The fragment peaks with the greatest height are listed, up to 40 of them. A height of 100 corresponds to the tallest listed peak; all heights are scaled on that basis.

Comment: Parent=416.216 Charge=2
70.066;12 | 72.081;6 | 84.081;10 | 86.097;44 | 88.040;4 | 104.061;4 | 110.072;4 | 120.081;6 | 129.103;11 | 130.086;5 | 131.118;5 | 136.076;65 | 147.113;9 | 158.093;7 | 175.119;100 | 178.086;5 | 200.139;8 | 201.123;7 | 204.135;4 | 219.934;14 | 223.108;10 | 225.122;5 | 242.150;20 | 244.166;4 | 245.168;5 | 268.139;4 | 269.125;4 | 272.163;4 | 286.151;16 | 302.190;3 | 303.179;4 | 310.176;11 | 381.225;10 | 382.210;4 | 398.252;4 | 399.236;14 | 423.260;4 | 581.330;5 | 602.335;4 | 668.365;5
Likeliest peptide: YSSALYK
P(correct): 99%
Mods: none | Molecular formula: C39H58N8O12 | Calculated monoisotopic mass: 830.4174 Da | Matched intensity: 39% | Bonds covered: 5 of 6 | Protein: Carnitine O-octanoyltransferase, isoform A (CROT, Q9VB02) | Protein positions: 159-165 | Organism: Drosophila melanogaster | Observed mass: 830.417 Da | Order taken from the database: S3-A4
Explained peaks:
| m/z | ion |
|---|---|
| 136.076 | imm Y |
| 86.097 | imm L/I |
| 310.176 | y_2 |
| 129.103 | y_1-H2O |
| 223.108 | a_2 |
| 84.081 | imm K-NH3 |
| 147.113 | y_1 |
| 130.086 | y_1-NH3 |
| 668.365 | y_6 |
| 581.330 | y_5 |
| 272.163 | internal SAL |
| 423.260 | y_3 |

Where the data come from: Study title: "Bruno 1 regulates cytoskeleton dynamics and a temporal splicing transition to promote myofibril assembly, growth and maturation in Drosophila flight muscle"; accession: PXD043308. In terms of species, the sample is from Drosophila melanogaster. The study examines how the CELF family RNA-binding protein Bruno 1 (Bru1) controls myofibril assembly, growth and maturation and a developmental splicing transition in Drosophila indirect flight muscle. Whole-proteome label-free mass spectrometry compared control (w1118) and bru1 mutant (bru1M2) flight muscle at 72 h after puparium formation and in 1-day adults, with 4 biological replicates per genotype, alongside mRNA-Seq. Sample conditions: material: flight muscle. The proteins were cleaved with trypsin. MS/MS on Q Exactive HF, fragmentation by HCD.